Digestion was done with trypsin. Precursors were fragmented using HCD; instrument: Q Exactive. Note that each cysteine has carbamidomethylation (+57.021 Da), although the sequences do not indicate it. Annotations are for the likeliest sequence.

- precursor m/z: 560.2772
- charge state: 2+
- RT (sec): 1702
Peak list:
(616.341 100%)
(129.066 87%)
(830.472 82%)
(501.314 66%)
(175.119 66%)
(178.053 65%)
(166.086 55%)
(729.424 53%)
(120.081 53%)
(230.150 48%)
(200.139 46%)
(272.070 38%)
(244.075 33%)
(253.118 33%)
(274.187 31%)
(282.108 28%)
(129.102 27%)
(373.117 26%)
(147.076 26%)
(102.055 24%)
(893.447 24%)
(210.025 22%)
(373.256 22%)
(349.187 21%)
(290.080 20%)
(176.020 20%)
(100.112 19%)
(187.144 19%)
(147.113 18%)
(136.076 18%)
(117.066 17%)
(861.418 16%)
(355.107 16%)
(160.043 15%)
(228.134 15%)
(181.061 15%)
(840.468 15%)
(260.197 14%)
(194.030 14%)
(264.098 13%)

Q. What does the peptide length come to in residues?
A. Peptide length = 9 residues.

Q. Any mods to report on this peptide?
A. No, none to report.

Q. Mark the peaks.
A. 616.341: y5, 830.472: y7, 501.314: y4, 175.119: y1, 729.424: y6, 272.070: b2-H2O, 274.187: y2, 373.117: b3-H2O, 102.055: a1, 373.256: y3, 290.080: b2

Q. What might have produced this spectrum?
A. ECTLDQVVR [0.99]